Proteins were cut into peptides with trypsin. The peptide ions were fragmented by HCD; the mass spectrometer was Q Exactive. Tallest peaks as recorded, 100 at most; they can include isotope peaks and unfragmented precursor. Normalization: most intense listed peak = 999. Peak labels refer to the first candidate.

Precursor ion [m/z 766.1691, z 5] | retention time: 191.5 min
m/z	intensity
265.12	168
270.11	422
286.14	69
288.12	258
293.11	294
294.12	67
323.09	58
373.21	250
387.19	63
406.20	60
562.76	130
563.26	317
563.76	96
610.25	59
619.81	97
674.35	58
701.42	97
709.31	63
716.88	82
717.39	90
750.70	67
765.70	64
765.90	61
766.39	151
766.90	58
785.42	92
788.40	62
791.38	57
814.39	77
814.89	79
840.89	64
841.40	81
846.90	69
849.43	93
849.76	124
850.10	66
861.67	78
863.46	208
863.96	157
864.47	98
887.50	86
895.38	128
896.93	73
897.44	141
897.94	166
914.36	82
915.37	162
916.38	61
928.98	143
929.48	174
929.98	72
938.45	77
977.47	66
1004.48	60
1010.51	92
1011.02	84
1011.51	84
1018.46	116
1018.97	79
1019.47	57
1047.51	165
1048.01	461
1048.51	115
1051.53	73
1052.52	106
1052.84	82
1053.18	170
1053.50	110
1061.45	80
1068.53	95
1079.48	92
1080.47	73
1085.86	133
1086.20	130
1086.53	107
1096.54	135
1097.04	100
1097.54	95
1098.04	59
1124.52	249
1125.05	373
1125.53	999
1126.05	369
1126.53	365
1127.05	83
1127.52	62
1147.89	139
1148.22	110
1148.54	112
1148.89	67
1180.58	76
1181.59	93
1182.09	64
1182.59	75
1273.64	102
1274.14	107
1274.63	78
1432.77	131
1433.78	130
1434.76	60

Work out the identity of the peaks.
b3-H2O (270.11) | int(EVG) (286.14) | b3 (288.12) | y3 (373.21) | b4 (387.19) | y6 (701.42) | y12 2+ (716.88) | y12 2+ isotope (717.39) | y13 2+ (785.42) | b17 2+ (846.90) | y23 3+ (849.43) | y23 3+ isotope (849.76) | y23 3+ 2nd isotope (850.10) | y15 2+ (863.46) | y15 2+ isotope (863.96) | y15 2+ 2nd isotope (864.47) | y7 (887.50) | y16 2+ (928.98) | y16 2+ isotope (929.48) | y16 2+ 2nd isotope (929.98) | y17 2+ (1010.51) | y28 3+ (1052.52) | y19 2+ (1096.54) | y19 2+ isotope (1097.04) | y19 2+ 2nd isotope (1097.54) | y19 2+ 3rd isotope (1098.04) | y20 2+ (1125.05) | y32 3+ (1180.58) | y21 2+ (1181.59) | y21 2+ isotope (1182.09) | y21 2+ 2nd isotope (1182.59) | y23 2+ (1273.64) | y23 2+ isotope (1274.14) | y23 2+ 2nd isotope (1274.63) | y12 (1432.77) | y12 isotope (1433.78)

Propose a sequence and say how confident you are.
ASEVGEVDLEHDPSLGGDYMGVHPMGLFWSLKPEK
Est. probability: 99%
Not ruled out: none close

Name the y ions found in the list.
y3, y6, y7, y12, y13, y15, y16, y17, y19, y20, y21, y23, y28 and y32.